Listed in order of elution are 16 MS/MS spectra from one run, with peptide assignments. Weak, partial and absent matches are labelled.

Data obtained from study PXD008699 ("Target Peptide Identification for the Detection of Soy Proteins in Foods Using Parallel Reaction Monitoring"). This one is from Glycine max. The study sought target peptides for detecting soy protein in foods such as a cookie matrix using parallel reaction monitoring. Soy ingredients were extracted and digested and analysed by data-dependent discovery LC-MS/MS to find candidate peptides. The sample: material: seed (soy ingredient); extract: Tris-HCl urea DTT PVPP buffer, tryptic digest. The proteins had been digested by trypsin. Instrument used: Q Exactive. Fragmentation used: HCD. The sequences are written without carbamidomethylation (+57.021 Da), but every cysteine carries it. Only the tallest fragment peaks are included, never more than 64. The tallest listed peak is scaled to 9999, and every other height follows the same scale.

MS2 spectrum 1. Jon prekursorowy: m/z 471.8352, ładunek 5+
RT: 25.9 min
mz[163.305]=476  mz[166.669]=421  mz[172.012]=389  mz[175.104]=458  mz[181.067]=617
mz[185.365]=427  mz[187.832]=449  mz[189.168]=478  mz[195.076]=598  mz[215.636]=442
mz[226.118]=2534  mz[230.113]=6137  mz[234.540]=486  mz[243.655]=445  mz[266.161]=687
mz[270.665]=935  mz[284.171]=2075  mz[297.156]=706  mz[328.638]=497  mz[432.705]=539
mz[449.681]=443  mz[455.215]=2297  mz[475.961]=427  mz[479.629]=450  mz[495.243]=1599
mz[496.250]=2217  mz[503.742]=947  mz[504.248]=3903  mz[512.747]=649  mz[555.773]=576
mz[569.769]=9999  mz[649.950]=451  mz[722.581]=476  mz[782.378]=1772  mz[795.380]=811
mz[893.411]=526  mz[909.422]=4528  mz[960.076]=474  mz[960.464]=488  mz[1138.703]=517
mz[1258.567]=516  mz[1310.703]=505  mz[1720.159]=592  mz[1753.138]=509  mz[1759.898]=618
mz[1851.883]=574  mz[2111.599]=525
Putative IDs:
* TQPGKEHVM[Oxidation]NPLPQATNPDHK (confidence 90%)
Modifications: oxidation on M9
Identified fragments: 226.118 int. QP, 230.113 b(2), 266.161 y(2)-H2O, 284.171 y(2), 297.156 int. PQA, 495.243 y(9)-H2O(2+), 496.250 y(4), 503.742 b(9)-H2O(2+), 504.248 y(9)(2+), 512.747 b(9)(2+), 569.769 b(10)(2+), 782.378 y(7), 893.411 y(8)-NH3

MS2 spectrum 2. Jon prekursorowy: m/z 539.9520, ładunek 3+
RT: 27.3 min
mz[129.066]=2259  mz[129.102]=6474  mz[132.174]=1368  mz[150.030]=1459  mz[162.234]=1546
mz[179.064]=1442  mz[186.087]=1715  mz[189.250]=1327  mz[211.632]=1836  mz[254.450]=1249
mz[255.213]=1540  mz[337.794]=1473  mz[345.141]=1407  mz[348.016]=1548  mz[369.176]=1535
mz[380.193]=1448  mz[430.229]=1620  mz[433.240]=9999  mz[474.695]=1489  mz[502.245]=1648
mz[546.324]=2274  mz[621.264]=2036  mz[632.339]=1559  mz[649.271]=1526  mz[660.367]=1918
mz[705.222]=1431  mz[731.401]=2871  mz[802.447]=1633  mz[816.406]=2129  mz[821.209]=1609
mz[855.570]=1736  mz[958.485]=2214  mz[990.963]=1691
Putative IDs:
* AGESIKETAANIGASAK (confidence 90%)
Modifications: none
Identified fragments: 129.066 b(2), 129.102 y(1)-H2O, 345.141 b(4), 430.229 int. KETA, 433.240 y(5), 546.324 y(6), 660.367 y(7), 731.401 y(8), 802.447 y(9), 816.406 b(8), 958.485 b(10)

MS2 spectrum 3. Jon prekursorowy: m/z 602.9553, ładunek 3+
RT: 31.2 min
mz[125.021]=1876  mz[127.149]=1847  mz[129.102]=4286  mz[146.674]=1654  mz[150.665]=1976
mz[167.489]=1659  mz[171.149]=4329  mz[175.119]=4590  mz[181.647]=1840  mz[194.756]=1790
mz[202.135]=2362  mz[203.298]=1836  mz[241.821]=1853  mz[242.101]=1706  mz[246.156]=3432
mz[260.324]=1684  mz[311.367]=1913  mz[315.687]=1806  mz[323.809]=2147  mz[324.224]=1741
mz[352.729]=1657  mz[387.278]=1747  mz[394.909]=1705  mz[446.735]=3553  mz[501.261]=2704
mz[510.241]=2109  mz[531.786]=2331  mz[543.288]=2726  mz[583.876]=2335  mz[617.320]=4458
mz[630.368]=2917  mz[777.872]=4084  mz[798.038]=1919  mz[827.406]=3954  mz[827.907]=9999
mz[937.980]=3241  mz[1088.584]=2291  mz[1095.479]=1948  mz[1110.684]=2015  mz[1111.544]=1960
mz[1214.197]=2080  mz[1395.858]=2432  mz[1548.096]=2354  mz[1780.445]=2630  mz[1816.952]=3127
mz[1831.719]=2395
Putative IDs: not identified

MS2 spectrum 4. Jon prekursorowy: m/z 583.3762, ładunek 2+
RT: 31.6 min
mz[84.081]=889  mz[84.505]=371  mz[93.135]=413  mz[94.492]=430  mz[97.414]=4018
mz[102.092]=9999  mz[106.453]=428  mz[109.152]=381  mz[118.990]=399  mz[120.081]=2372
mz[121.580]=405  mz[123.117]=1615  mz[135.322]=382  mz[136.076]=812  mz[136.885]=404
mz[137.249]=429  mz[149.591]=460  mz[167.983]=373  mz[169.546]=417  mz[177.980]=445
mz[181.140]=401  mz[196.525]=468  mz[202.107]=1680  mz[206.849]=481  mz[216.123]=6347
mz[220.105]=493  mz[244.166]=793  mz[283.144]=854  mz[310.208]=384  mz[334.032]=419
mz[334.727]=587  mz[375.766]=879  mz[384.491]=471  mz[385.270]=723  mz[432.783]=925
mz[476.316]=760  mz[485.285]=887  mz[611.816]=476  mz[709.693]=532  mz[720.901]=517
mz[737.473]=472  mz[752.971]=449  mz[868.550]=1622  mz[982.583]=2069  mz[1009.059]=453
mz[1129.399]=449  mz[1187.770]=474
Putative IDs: unknown

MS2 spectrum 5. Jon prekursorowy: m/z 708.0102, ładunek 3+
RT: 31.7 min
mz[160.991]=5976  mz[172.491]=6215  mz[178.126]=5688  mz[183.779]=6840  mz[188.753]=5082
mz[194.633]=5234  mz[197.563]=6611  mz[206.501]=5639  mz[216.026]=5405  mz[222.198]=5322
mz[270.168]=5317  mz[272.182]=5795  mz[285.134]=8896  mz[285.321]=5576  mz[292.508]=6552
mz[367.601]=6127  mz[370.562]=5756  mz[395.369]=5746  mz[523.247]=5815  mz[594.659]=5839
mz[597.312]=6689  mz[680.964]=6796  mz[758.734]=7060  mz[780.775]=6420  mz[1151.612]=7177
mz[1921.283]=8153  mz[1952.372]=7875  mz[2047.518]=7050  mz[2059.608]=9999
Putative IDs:
* ERDPACISYVHCLLNFK (confidence 30%)
* something unlisted (confidence 70%)
Identified fragments: 285.134 b(5)(2+), 597.312 y(9)(2+)

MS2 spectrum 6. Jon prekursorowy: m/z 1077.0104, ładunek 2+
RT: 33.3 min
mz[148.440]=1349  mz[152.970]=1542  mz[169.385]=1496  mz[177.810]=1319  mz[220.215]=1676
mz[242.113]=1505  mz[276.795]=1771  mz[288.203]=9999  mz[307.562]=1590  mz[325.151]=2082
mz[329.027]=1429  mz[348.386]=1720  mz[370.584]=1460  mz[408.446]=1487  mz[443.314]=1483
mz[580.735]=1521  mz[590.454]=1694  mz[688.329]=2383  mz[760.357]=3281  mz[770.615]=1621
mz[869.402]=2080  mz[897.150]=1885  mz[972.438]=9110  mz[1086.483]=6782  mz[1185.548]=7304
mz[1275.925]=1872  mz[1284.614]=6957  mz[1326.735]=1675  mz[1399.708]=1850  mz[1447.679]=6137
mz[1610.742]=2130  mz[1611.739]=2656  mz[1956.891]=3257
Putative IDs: no confident match

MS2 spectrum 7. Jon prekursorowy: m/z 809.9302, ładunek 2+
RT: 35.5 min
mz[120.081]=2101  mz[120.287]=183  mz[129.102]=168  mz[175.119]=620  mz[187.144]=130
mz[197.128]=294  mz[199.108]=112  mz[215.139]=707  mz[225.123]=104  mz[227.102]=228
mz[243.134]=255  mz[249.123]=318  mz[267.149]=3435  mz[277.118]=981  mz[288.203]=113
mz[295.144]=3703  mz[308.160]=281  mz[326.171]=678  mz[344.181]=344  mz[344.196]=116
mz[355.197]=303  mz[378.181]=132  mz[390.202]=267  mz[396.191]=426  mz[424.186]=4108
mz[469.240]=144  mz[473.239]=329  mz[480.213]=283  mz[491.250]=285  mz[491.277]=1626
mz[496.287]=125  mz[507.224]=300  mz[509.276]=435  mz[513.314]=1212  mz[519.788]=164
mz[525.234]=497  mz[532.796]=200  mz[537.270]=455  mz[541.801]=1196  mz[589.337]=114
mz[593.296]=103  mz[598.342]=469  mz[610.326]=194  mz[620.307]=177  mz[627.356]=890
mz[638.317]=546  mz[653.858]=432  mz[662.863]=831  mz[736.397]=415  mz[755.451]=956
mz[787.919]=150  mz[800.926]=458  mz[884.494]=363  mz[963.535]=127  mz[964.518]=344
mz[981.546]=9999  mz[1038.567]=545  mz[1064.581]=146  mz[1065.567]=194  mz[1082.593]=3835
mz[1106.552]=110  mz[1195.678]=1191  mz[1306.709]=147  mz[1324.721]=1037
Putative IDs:
* FFEITPEKNPQLR (confidence 99%)
Modifications: none
Identified fragments: 120.081 immonium F, 175.119 y(1), 187.144 int. IT-CO, 197.128 int. IT-H2O, 199.108 int. TP, 215.139 int. IT, 225.123 int. EI-H2O, 227.102 int. PE, 243.134 int. EI, 249.123 int. FE-CO, 267.149 a(2), 277.118 int. FE, 288.203 y(2), 295.144 b(2), 326.171 int. EIT-H2O, 344.181 int. EIT, 355.197 int. PEK, 390.202 int. FEI, 396.191 a(3), 424.186 b(3), 469.240 int. PEKN, 491.250 int. FEIT, 491.277 y(8)(2+), 496.287 y(4)-NH3, 509.276 a(4), 513.314 y(4), 532.796 y(9)-H2O(2+), 537.270 b(4), 541.801 y(9)(2+), 589.337 y(10)-H2O(2+), 593.296 b(10)-H2O(2+), 598.342 y(10)(2+), 610.326 y(5)-NH3, 620.307 b(5)-H2O, 627.356 y(5), 638.317 b(5), 653.858 y(11)-H2O(2+), 662.863 y(11)(2+), 736.397 y(12)(2+), 755.451 y(6), 800.926 precursor-H2O(2+), 884.494 y(7), 963.535 y(8)-H2O, 964.518 y(8)-NH3, 981.546 y(8), 1064.581 y(9)-H2O, 1065.567 y(9)-NH3, 1082.593 y(9), 1106.552 b(9), 1195.678 y(10), 1306.709 y(11)-H2O, 1324.721 y(11)

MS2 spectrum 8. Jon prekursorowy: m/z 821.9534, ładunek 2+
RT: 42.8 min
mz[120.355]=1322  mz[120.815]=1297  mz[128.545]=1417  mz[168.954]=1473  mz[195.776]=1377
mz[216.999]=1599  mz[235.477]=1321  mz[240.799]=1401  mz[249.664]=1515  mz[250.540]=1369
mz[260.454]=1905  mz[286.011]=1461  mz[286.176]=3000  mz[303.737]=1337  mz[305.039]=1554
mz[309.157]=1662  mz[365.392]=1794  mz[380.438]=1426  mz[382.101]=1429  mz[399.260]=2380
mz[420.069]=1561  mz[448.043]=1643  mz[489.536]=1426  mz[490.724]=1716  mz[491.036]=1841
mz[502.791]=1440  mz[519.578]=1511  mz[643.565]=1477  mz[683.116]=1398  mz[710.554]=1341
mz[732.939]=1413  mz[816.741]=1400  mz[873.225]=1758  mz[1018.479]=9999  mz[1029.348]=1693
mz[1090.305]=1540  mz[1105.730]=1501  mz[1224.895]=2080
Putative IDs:
* TLAAPRAATSFAVPNR (confidence 35%)
* something unlisted (confidence 65%)
Identified fragments: 286.176 b(3)

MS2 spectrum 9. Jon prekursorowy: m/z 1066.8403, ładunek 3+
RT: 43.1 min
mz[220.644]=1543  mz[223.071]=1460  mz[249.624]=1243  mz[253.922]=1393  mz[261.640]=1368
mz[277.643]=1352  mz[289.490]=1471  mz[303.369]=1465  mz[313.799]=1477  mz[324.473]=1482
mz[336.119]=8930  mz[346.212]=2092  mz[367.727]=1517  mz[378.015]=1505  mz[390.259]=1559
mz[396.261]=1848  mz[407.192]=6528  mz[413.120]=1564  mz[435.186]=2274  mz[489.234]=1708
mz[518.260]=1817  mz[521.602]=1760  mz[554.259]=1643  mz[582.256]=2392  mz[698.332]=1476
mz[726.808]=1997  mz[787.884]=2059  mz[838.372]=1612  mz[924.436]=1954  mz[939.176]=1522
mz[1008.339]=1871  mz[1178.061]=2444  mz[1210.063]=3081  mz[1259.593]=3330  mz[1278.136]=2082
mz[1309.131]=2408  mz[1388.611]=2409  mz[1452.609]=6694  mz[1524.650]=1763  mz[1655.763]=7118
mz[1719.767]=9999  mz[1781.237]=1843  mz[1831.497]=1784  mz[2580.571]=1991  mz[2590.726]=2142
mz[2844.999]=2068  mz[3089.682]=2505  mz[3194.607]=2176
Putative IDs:
* YGDVFVVSGDLAQKPVAPEDAAMM[Oxidation]QSAETR (confidence 85%)
* something unlisted (confidence 15%)
Modifications: oxidation on M24
Identified fragments: 336.119 b(3), 346.212 int. VFV, 396.261 int. KPVA, 407.192 a(4), 435.186 b(4), 554.259 a(5), 582.256 b(5), 726.808 y(13)(2+), 838.372 y(7), 1178.061 y(23)-CH4SO(2+), 1210.063 y(23)(2+), 1259.593 y(24)(2+), 1309.131 y(25)(2+), 1388.611 y(13)-CH4SO, 1452.609 y(13), 1655.763 y(16)-CH4SO, 1719.767 y(16)

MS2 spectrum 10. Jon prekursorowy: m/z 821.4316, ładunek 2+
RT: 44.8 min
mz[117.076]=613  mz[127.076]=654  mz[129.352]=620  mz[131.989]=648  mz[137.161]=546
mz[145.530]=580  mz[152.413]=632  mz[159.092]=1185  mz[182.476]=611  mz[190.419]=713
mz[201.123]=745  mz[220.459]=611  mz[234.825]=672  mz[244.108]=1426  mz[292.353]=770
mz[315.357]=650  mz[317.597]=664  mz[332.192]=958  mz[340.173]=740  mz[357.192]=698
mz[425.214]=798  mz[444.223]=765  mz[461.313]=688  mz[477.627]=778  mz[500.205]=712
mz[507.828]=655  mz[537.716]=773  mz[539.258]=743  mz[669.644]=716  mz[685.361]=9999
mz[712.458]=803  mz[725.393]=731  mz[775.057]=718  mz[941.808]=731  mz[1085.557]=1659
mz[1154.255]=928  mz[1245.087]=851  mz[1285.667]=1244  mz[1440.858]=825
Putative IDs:
* WGISLSDVVPQQANK (confidence 90%)
Modifications: none
Identified fragments: 159.092 immonium W, 201.123 int. IS, 244.108 b(2), 332.192 y(3), 357.192 b(3), 425.214 int. PQQA, 444.223 b(4), 539.258 int. PQQAN, 685.361 y(6), 1085.557 y(10), 1285.667 y(12)

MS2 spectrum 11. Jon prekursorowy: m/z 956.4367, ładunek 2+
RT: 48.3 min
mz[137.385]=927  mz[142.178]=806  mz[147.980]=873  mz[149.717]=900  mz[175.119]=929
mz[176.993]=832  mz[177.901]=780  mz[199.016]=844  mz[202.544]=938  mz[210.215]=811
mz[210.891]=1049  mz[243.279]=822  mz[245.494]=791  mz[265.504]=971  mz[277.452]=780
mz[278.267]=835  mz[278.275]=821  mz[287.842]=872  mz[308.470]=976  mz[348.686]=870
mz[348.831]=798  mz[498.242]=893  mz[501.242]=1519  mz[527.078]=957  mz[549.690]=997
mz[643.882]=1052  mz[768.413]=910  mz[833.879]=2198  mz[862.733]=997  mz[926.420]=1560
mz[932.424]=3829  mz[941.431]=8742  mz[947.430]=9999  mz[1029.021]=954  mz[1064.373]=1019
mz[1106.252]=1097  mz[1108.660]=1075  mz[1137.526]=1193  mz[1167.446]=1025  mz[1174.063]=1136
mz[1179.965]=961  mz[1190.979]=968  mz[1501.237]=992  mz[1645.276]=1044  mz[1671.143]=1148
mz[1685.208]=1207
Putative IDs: none found

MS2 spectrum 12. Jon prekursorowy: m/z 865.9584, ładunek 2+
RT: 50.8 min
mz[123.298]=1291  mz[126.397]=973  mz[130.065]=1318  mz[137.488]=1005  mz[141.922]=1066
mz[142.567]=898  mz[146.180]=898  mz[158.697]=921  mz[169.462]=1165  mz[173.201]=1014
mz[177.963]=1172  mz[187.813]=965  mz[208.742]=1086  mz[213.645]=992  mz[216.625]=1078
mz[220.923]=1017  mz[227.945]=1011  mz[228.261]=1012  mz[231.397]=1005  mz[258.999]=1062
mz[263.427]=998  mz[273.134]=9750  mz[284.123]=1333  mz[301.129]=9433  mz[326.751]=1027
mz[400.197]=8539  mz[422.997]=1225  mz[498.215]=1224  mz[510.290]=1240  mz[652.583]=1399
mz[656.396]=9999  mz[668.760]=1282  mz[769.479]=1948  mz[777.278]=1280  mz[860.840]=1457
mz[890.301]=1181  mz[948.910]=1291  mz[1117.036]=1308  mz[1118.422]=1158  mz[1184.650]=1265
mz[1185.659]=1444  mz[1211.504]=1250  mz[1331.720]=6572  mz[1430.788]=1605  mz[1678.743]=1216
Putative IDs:
* NWVFTDQALPADLIK (confidence 90%)
Modifications: none
Identified fragments: 273.134 a(2), 284.123 int. PAD, 301.129 b(2), 400.197 b(3), 510.290 int. PADLI, 656.396 y(6), 769.479 y(7), 1184.650 y(11), 1185.659 y(11) M+1, 1331.720 y(12), 1430.788 y(13)

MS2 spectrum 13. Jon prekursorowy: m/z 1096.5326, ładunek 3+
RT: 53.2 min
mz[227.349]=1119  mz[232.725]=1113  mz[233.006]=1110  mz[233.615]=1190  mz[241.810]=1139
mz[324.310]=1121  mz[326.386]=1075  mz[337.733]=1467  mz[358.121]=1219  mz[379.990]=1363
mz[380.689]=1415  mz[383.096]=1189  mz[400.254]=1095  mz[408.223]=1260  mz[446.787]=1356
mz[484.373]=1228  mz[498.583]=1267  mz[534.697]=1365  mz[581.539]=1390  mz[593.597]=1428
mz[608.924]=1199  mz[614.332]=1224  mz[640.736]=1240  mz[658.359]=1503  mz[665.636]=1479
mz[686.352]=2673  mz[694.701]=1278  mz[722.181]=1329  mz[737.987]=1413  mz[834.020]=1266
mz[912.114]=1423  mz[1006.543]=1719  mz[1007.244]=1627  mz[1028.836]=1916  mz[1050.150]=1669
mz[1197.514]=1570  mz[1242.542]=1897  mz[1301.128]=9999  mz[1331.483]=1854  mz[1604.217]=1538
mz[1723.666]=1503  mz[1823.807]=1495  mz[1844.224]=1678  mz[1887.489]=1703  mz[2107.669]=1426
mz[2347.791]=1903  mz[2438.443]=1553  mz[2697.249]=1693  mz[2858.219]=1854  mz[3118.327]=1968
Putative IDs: no peptide assigned

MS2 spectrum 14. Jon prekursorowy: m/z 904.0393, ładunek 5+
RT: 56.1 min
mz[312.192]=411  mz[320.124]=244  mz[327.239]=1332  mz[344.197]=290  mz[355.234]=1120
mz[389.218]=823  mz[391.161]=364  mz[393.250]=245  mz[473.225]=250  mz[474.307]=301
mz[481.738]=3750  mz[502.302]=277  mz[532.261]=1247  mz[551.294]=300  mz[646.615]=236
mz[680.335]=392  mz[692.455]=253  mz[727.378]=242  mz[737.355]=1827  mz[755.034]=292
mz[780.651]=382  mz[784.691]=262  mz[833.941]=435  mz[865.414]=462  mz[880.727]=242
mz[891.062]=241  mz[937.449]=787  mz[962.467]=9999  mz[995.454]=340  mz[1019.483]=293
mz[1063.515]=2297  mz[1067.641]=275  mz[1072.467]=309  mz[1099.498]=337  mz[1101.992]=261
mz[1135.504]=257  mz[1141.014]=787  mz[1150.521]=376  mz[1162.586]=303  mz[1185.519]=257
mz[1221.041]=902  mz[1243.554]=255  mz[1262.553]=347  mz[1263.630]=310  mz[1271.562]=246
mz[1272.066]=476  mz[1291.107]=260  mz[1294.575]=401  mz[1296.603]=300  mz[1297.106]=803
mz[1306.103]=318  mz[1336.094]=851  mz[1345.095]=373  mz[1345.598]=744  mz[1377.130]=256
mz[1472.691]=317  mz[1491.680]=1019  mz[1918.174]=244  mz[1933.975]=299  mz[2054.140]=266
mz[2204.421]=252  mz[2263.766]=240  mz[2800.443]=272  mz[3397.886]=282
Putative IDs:
* GALIFGDAPNNMQQFHNQDIFHDLAFTPLTVTPQGEYNVR (confidence 90%)
Modifications: none
Identified fragments: 312.192 int. TPL, 320.124 int. FGD, 327.239 a(4), 355.234 b(4), 391.161 int. FGDA, 473.225 y(8)-NH3(2+), 474.307 a(5), 481.738 y(8)(2+), 502.302 b(5), 532.261 y(9)(2+), 551.294 y(4), 680.335 y(5), 727.378 b(8)-H2O, 737.355 y(6), 865.414 y(7), 962.467 y(8), 1063.515 y(9), 1162.586 y(10), 1263.630 y(11)

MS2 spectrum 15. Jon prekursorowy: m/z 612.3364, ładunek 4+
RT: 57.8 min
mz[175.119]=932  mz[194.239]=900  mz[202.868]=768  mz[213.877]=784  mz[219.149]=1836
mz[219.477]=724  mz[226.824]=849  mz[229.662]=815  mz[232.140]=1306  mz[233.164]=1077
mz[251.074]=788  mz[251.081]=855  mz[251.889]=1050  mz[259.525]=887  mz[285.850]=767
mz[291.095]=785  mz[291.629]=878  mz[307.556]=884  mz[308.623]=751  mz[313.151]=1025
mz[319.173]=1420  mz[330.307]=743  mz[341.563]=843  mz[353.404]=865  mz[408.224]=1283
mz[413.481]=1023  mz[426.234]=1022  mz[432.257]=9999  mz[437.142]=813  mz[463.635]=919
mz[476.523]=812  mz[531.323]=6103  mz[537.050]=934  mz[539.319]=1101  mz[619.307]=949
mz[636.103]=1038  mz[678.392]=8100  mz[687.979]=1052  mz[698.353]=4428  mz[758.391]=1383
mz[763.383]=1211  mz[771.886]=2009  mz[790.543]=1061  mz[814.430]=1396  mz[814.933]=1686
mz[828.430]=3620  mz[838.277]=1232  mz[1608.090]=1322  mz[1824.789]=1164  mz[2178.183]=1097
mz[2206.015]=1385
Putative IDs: unidentified

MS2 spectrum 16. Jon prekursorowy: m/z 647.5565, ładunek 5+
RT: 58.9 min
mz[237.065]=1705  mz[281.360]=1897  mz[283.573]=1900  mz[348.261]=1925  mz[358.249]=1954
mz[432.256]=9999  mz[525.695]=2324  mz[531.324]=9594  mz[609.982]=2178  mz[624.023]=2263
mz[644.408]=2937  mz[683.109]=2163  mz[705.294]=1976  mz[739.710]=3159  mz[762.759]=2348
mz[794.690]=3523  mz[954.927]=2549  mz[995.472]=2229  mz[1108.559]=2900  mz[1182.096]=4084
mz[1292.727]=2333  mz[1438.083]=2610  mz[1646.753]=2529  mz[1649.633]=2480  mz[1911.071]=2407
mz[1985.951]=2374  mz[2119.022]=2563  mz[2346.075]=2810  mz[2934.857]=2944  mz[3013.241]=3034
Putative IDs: no reliable match